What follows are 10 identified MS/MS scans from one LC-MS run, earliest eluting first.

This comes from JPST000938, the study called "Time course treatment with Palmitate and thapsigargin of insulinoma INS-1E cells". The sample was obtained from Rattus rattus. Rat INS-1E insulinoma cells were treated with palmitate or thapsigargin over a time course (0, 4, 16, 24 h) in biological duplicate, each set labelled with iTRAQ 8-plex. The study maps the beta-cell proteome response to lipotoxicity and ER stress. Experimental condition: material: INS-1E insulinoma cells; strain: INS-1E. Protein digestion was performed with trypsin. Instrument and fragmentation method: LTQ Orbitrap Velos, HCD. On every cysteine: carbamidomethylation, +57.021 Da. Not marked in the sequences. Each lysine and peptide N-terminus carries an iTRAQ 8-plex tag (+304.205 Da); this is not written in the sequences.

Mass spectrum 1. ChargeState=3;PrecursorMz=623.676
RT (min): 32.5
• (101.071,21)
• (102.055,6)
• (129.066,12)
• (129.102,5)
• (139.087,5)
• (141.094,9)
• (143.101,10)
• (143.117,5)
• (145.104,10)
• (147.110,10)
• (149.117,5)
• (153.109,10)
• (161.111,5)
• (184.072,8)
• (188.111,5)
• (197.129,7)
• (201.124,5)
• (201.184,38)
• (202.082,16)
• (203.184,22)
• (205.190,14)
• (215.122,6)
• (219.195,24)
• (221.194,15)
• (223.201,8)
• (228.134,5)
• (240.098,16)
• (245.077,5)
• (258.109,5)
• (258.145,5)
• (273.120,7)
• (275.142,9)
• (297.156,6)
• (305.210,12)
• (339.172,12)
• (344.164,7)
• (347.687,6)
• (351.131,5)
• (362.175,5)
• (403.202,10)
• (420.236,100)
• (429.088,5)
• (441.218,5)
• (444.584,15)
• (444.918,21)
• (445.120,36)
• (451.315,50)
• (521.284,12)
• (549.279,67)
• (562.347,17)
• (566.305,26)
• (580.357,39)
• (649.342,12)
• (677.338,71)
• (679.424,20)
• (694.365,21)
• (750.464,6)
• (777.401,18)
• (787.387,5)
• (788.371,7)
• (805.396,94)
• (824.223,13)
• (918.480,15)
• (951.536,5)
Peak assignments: Imm-Q = 101.071, Imm-E = 102.055, internal NS-H2O = 184.072, internal NS = 202.082, internal IN = 228.134, internal EQ-H2O = 240.098, internal EQ = 258.109, internal SAV = 258.145, internal NSA = 273.120, tag ion = 305.210, b1 = 420.236, y1 = 451.315, a2 = 521.284, b2 = 549.279, y2-H2O = 562.347, y2 = 580.357, a3 = 649.342, b3 = 677.338, y3 = 679.424, y4 = 750.464, a4 = 777.401, b4-H2O = 787.387, b4-NH3 = 788.371, b4 = 805.396, b5 = 918.480, y6 = 951.536
Top candidate: DEQQINSAVEK
Assignment confidence: 99%
Could also be: none

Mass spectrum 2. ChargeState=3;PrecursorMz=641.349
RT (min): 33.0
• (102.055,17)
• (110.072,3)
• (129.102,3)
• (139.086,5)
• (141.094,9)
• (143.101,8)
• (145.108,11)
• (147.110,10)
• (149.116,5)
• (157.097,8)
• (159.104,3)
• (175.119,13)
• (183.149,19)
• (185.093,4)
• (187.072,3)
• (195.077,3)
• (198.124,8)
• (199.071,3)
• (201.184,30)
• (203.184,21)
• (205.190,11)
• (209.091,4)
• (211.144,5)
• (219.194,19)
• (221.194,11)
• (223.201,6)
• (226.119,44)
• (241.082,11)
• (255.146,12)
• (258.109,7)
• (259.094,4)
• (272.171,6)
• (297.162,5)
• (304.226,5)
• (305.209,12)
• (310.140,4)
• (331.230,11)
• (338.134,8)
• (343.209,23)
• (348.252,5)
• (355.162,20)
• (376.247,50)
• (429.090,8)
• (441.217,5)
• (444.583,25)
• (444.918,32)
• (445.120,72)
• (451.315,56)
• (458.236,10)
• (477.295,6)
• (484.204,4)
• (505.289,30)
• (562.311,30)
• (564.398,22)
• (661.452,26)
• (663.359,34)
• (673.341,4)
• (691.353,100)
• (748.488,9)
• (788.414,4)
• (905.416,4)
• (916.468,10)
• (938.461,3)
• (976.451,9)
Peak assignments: Imm-E = 102.055, tag ion = 305.209, y3++ = 331.230, a1 = 348.252, internal EPQ = 355.162, b1 = 376.247, y1 = 451.315, a2 = 477.295, internal EPQE = 484.204, b2 = 505.289, b3 = 562.311, y2 = 564.398, y3 = 661.452, a4 = 663.359, b4-H2O = 673.341, b4 = 691.353, y4 = 748.488, b5 = 788.414, b6 = 916.468
Top candidate: AEGEPQEESPLK
Assignment confidence: 99%
Could also be: none

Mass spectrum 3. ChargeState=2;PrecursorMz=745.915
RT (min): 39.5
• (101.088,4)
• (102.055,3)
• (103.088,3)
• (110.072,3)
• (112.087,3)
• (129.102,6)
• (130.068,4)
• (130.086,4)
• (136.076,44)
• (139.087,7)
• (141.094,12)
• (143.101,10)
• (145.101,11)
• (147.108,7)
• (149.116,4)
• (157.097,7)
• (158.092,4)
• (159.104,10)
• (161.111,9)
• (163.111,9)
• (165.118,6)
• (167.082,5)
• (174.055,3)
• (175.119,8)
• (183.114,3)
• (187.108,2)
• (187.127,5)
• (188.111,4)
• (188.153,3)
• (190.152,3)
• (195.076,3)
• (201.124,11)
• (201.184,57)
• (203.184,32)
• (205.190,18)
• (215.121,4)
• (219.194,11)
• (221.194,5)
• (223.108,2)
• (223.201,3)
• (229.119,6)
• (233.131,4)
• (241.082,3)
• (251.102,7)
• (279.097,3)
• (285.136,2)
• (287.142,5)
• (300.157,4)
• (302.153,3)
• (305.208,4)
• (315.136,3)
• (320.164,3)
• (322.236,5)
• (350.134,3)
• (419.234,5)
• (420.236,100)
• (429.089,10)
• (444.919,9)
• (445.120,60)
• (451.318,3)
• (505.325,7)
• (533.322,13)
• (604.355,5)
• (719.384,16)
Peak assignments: Imm-Y = 136.076, internal LAD = 300.157, tag ion = 305.208, internal ADY = 350.134, b1 = 420.236, y1 = 451.318, a2 = 505.325, b2 = 533.322, b3 = 604.355, b4 = 719.384
Top candidate: DLADYASK
Assignment confidence: 98%
Could also be: none

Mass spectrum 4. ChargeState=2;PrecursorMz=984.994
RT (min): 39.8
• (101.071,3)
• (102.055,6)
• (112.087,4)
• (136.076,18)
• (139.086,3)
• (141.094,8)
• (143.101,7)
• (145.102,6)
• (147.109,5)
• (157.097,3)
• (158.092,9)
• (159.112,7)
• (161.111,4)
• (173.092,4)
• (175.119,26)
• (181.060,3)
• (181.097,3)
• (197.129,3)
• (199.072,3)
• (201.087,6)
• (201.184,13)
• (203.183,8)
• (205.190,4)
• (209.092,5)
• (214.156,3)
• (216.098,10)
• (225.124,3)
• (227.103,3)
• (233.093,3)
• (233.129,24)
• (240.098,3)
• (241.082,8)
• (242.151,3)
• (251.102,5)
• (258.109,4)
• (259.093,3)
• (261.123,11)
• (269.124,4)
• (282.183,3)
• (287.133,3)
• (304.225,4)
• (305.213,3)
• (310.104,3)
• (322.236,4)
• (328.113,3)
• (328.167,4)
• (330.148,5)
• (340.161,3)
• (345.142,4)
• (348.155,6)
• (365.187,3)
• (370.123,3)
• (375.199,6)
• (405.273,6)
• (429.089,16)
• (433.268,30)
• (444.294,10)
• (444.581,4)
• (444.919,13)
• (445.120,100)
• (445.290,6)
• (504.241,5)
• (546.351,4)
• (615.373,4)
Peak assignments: Imm-Q = 101.071, Imm-E = 102.055, Imm-R-NH3 = 112.087, Imm-Y = 136.076, y1-NH3 = 158.092, y1 = 175.119, y2-NH3 = 287.133, tag ion = 305.213, internal PYS-H2O = 330.148, internal SQE = 345.142, internal PYS = 348.155, y3 = 375.199, a1 = 405.273, b1 = 433.268, y4 = 504.241, b2 = 546.351, b3-H2O = 615.373
Top candidate: QLSVEPYSQEEAER
Assignment confidence: 90%
Could also be: none

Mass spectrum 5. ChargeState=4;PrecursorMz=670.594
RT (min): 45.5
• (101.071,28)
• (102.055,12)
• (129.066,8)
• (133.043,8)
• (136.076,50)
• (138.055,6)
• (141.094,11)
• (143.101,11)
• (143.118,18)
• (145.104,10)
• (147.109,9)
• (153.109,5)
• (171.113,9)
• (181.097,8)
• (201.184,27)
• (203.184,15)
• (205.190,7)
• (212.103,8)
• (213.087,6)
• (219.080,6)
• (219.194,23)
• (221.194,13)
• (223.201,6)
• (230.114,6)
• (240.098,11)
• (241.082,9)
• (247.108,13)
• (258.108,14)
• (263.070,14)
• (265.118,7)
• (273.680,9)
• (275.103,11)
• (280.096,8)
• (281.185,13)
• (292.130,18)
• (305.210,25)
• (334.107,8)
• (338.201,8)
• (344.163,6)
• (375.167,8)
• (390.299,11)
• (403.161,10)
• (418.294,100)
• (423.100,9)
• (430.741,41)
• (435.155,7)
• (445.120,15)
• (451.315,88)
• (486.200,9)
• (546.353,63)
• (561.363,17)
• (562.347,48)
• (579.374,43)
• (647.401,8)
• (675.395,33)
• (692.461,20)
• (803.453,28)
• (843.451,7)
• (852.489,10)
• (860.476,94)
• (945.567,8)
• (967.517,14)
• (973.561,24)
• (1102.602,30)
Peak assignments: Imm-Q = 101.071, Imm-E = 102.055, Imm-C(cam) = 133.043, Imm-Y = 136.076, internal GI-CO = 143.118, internal GI = 171.113, internal QT-H2O = 212.103, internal AM(ox) = 219.080, internal QT = 230.114, internal QE-H2O = 240.098, internal QE = 258.108, internal M(ox)D = 263.070, internal YQ = 292.130, tag ion = 305.210, internal AM(ox)D = 334.107, a1 = 390.299, b1 = 418.294, internal M(ox)DC = 423.100, internal TAM(ox)D = 435.155, y1 = 451.315, b2 = 546.353, y2-H2O = 561.363, y2-NH3 = 562.347, y2 = 579.374, a3 = 647.401, b3 = 675.395, y3 = 692.461, b4 = 803.453, b5-NH3 = 843.451, y4 = 852.489, b5 = 860.476, a6 = 945.567, y5 = 967.517, b6 = 973.561, b7 = 1102.602
Top candidate: IQEQGIEYQTAM(ox)DCLQK
Assignment confidence: 99%
Could also be: none

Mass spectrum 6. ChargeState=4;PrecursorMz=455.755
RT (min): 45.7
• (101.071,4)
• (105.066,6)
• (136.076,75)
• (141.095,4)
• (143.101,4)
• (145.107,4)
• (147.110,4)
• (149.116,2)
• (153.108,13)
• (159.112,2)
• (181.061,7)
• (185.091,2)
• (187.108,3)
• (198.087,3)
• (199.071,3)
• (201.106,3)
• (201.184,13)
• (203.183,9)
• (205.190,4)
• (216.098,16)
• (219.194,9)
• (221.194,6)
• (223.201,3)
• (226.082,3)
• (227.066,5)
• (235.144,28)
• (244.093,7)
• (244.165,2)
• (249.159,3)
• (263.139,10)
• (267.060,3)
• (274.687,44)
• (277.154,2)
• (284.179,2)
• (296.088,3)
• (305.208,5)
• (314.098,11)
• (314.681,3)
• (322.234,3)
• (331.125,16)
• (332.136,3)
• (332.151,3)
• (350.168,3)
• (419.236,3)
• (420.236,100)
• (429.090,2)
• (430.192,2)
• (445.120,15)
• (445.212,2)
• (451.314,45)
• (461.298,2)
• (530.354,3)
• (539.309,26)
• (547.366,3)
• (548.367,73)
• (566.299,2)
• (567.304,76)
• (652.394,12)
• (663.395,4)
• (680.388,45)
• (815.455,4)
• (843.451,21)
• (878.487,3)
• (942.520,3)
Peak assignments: Imm-Q = 101.071, Imm-Y = 136.076, internal VS-CO = 159.112, internal VS = 187.108, internal SQ-H2O = 198.087, internal SQ = 216.098, internal YV-CO = 235.144, internal QD = 244.093, internal IY-CO = 249.159, internal YV = 263.139, y2++ = 274.687, internal IY = 277.154, tag ion = 305.208, internal SQD = 331.125, internal YVS = 350.168, b1 = 420.236, internal VSQD = 430.192, y1 = 451.314, y2-H2O = 530.354, a2 = 539.309, y2 = 548.367, b2 = 567.304, a3 = 652.394, y3 = 663.395, b3 = 680.388, a4 = 815.455, b4 = 843.451, y5 = 878.487, b5 = 942.520
Top candidate: DFIYVSQDPK
Assignment confidence: 99%
Could also be: none

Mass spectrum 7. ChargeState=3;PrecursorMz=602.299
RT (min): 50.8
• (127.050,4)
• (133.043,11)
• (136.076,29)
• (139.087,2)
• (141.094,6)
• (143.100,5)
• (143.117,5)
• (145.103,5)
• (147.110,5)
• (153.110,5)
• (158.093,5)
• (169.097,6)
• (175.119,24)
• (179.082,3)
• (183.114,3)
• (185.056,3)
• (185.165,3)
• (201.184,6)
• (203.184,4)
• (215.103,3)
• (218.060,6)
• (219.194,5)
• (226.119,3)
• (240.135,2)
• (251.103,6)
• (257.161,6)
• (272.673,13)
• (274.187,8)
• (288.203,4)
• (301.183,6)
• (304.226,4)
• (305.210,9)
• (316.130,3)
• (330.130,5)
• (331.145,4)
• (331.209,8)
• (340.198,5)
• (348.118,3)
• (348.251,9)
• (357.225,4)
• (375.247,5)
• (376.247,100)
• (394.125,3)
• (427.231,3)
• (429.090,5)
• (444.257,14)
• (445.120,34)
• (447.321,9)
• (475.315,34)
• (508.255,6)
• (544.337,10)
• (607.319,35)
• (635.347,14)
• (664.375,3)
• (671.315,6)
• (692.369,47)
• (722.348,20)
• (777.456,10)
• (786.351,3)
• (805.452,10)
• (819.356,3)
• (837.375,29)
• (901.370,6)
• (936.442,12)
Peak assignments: Imm-C(cam) = 133.043, Imm-Y = 136.076, y1-NH3 = 158.093, y1 = 175.119, internal VD = 215.103, internal CG = 218.060, internal YS = 251.103, y2-NH3 = 257.161, y2 = 274.187, tag ion = 305.210, internal VDD = 330.130, internal CGL = 331.145, a1 = 348.251, y3-CH4SO = 357.225, b1 = 376.247, internal DDY = 394.125, y4-CH4SO = 444.257, a2 = 447.321, b2 = 475.315, y4 = 508.255, y5-CH4SO = 607.319, b3 = 635.347, a4 = 664.375, y5 = 671.315, b4 = 692.369, y6-CH4SO = 722.348, a5 = 777.456, y6 = 786.351, b5 = 805.452, y7-CH4SO = 837.375, y7 = 901.370, y8-CH4SO = 936.442
Top candidate: AVCGLVDDYSM(ox)VR
Assignment confidence: 99%
Could also be: none

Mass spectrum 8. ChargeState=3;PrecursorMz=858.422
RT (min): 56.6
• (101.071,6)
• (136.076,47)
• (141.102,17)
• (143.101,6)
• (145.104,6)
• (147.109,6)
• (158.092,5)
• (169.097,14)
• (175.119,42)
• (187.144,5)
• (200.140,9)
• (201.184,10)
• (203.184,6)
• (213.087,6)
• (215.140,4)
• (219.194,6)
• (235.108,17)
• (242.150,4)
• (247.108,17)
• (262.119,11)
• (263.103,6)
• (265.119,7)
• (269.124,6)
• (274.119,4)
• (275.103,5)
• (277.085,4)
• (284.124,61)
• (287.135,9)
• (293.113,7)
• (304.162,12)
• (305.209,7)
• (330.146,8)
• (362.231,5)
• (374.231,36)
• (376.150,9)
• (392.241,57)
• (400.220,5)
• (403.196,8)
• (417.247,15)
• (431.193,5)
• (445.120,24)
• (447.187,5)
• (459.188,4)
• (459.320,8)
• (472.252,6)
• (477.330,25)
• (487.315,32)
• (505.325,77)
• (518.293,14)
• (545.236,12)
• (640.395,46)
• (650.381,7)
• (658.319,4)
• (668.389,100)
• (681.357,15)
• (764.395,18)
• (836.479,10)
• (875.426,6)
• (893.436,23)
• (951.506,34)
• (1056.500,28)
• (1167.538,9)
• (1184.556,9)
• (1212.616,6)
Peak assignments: Imm-Q = 101.071, Imm-Y = 136.076, internal PA-CO = 141.102, y1-NH3 = 158.092, internal PA = 169.097, y1 = 175.119, internal TI-CO = 187.144, internal TI = 215.140, internal DF-CO = 235.108, internal IQ = 242.150, internal YT-H2O = 247.108, internal FN = 262.119, internal DF = 263.103, internal YT = 265.119, internal YE-H2O = 275.103, internal EM(ox) = 277.085, internal PAD = 284.124, y2-NH3 = 287.135, internal YE = 293.113, y2 = 304.162, tag ion = 305.209, b1 = 392.241, y3-NH3 = 400.220, y3 = 417.247, internal PADF = 431.193, internal YPAD = 447.187, a2 = 477.330, b2-H2O = 487.315, b2 = 505.325, y4 = 518.293, internal PADFN = 545.236, a3 = 640.395, b3-H2O = 650.381, internal PADFNI = 658.319, b3 = 668.389, y5 = 681.357, y6-CH4SO = 764.395, b5 = 836.479, y7-CH4SO = 893.436, b6 = 951.506, y8-CH4SO = 1056.500, y9-CH4SO = 1184.556, b8 = 1212.616
Top candidate: SLYPADFNIQYEM(ox)YTIER
Assignment confidence: 99%
Could also be: none

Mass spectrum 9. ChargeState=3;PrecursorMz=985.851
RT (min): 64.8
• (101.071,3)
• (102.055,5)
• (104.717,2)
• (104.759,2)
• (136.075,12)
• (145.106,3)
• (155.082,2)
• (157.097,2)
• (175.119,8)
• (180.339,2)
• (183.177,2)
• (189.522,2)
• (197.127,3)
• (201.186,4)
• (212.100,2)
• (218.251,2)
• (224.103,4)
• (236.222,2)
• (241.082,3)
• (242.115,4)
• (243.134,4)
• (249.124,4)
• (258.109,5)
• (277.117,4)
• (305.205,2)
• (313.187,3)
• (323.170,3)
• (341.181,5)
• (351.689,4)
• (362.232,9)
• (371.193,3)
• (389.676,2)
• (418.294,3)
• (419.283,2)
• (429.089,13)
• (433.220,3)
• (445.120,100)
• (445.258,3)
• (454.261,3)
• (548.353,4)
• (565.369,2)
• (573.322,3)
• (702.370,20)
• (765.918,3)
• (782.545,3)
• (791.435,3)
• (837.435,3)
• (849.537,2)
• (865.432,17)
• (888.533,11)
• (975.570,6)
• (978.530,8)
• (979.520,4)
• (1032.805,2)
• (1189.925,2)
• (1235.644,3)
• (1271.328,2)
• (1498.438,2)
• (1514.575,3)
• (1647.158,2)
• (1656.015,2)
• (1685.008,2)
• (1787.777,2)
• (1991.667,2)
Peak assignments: Imm-Q = 101.071, Imm-E = 102.055, Imm-Y = 136.075, y1 = 175.119, internal SPG-H2O = 224.103, internal SPG = 242.115, internal PGSV = 341.181, b1 = 362.232, internal IQE = 371.193, internal PGSVI = 454.261, y4 = 548.353, b3 = 573.322, b4 = 702.370, a5 = 837.435, b5 = 865.432, y8 = 888.533, y9 = 975.570, b6 = 978.530, b6 iso1 = 979.520, b8 = 1235.644
Top candidate: GPNEYIQEIEFENLSPGSVIIFR
Assignment confidence: 90%
Could also be: none

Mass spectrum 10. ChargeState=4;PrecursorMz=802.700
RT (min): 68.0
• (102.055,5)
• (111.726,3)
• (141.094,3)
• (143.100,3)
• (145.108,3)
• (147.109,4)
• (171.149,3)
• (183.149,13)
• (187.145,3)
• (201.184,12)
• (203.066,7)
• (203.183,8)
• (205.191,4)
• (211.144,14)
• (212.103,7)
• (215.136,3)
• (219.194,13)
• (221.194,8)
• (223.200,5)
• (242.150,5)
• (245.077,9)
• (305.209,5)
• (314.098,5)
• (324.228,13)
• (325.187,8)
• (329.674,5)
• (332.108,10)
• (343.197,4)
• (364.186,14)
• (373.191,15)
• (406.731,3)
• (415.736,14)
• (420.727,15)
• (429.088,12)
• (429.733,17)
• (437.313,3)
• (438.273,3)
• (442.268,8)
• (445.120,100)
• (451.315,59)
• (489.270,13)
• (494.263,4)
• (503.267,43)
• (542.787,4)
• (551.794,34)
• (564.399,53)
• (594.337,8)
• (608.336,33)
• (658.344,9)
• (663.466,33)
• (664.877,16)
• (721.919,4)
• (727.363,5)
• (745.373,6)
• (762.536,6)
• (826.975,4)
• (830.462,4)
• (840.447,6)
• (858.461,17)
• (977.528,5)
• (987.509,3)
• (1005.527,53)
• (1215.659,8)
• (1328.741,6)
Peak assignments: Imm-E = 102.055, internal PI-CO = 183.149, internal TL-CO = 187.145, internal DS = 203.066, internal PI = 211.144, internal TL = 215.136, internal LQ = 242.150, internal DE = 245.077, tag ion = 305.209, internal SDE-H2O = 314.098, internal PIL = 324.228, internal LQT-H2O = 325.187, b3++ = 329.674, internal SDE = 332.108, internal LQT = 343.197, b4-H2O++ = 364.186, b4++ = 373.191, b5-H2O++ = 420.727, b5++ = 429.733, internal PILL = 437.313, b1 = 442.268, y1 = 451.315, b6-H2O++ = 494.263, b6++ = 503.267, b7-H2O++ = 542.787, b7++ = 551.794, y2 = 564.399, b8++ = 608.336, b3 = 658.344, y3 = 663.466, b9++ = 664.877, b4-H2O = 727.363, b4 = 745.373, y4 = 762.536, b12-H2O++ = 826.975, a5 = 830.462, b5-H2O = 840.447, b5 = 858.461, a6 = 977.528, b6-H2O = 987.509, b6 = 1005.527, b8 = 1215.659, b9 = 1328.741
Top candidate: HTDSLFPILLQTLSDESDEVVLK
Assignment confidence: 90%
Could also be: none